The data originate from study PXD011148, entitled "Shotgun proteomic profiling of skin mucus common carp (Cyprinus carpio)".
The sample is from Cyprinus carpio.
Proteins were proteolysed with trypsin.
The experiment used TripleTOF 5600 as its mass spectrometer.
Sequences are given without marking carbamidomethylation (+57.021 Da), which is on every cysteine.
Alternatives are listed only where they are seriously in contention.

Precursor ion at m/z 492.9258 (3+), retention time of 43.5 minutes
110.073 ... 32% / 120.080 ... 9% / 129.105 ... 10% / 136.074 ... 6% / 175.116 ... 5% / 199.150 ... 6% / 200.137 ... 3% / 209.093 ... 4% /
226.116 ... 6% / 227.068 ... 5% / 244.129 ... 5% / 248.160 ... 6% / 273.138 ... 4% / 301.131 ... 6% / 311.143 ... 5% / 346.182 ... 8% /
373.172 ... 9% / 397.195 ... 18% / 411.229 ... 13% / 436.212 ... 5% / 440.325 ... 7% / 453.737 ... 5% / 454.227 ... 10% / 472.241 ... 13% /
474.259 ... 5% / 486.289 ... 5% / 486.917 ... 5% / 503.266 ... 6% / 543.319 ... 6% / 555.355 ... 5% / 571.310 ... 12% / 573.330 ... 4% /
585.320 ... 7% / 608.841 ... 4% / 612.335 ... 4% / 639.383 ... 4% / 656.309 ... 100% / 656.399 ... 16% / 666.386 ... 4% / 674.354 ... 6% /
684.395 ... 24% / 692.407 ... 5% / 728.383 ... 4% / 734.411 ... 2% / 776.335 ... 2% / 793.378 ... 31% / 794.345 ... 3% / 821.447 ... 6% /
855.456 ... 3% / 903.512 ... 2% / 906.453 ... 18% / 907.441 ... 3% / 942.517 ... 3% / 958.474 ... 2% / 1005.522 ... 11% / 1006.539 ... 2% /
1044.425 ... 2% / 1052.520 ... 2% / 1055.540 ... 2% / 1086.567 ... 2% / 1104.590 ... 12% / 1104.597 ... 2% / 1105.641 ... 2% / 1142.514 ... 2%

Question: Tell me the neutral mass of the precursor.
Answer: 1475.756 Da, i.e. (m/z − 1.00728) × 3.

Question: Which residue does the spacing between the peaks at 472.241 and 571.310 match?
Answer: A residue mass of 99.068, that of valine (V), matches the observed gap of 99.069.

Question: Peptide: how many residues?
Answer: 12 amino acid residues.

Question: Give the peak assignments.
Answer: 175.12 y1, 346.18 y3, 656.31 y5, 793.38 y6, 397.20 y6++, 906.45 y7, 453.74 y7++, 1005.52 y8, 503.27 y8++, 1104.60 y9, 674.35 y11++, 373.17 b3, 472.24 b4, 571.31 b5, 684.40 b6, 821.45 b7, 411.23 b7++, 776.34 y6-NH3, 227.07 b2-H2O, 454.23 b4-H2O, 666.39 b6-H2O, 656.40 a6, 486.92 parent-H2O+++, 244.13 int. DK, 301.13 int. HY, 440.33 int. KVVL, 110.07 Imm-H, 120.08 Imm-F, 136.07 Imm-Y

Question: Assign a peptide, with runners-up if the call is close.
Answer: [+42.0106]-SDKVVLHYFNGR
Certainty: almost certain

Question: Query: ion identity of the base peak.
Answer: That peak, m/z 656.309, is y5: the last 5 residues (YFNGR), charge 1+.